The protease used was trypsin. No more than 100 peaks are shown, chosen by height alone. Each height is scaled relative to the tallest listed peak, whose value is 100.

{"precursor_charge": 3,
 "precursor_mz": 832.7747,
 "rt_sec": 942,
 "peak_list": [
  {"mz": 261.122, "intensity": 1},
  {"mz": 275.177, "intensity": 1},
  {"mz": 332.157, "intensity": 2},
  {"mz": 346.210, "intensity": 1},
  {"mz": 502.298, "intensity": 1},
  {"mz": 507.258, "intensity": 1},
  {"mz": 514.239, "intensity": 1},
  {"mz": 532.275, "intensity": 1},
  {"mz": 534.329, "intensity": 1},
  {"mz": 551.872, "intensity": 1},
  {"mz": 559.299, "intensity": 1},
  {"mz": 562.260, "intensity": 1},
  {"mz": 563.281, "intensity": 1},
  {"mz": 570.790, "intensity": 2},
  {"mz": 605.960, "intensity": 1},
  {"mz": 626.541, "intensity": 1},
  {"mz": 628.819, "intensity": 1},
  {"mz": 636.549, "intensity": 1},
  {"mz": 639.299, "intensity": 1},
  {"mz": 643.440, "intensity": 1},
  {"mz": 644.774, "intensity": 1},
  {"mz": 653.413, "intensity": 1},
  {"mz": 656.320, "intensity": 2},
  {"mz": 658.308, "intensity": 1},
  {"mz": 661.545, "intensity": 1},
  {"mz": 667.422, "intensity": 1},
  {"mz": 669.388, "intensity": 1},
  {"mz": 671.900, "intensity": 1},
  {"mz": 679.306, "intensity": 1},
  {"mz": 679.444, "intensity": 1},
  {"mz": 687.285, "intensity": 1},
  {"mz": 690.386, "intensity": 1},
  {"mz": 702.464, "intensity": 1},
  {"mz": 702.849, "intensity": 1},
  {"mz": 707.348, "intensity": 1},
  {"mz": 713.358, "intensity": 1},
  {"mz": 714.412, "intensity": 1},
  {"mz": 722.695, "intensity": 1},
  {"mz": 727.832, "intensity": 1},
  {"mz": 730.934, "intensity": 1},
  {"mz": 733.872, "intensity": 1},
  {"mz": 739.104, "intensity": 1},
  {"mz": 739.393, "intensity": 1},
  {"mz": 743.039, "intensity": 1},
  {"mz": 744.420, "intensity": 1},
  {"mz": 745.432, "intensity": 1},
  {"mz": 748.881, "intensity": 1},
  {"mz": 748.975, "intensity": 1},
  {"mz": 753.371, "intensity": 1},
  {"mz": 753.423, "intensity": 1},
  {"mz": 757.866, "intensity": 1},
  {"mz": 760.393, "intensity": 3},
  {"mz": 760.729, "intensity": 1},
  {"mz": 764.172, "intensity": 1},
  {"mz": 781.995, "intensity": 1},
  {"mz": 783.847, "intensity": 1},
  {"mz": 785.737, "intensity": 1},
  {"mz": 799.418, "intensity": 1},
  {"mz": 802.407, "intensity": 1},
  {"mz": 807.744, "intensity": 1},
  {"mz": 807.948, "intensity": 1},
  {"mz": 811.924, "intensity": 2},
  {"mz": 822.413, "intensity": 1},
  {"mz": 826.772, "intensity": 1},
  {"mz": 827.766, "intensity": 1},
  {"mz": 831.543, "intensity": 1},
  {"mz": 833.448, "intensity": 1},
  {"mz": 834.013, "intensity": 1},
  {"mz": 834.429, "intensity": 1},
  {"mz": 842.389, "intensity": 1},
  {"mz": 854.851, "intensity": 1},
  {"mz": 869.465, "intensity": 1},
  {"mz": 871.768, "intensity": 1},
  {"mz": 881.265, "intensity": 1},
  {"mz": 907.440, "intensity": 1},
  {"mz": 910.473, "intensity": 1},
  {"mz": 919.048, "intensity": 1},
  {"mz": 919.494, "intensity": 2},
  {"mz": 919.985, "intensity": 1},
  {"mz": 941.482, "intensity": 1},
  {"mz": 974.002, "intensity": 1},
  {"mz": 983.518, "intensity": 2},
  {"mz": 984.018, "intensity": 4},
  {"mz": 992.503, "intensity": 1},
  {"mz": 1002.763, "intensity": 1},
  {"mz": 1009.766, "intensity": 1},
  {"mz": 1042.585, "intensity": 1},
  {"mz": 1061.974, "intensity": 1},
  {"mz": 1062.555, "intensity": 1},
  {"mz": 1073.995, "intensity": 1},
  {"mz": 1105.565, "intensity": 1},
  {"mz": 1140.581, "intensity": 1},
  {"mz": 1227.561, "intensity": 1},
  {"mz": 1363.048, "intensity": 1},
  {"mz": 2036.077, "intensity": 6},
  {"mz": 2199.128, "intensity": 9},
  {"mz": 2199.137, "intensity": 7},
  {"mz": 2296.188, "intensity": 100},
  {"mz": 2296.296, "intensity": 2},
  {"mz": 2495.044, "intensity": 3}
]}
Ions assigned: 502.298: y4+ | 744.420: y6+ +EL | 1042.585: y9+ +GLQ | 690.386: y12++ +HLS | 811.924: y14++ +QD | 2036.077: y18+ | 2199.137: y19+ +Y | 2296.188: y20+ +P | 532.275: b5+ | 941.482: b17++ | 739.393: y13-NH3++ | 910.473: y16-NH3++ | 974.002: y17-H2O++ | 826.772: prec-H2O+++ | 261.122: int. PY
Top candidate: SLPYAQTLQDHLSGLQELNLQK
Assignment confidence: 90%
Competing matches: -
Mods: none
Monoisotopic mass: 2495.3020 Da
Mass error: +0.1 ppm
Explained intensity: 56%
Cleavages seen: 10 of 21
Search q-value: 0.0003
Precursor neutral mass: 2495.302 Da
Stretches of unproven order: S1-L2, Q6-L8, Q9-D10, H11-S13, G14-Q16, N19-K22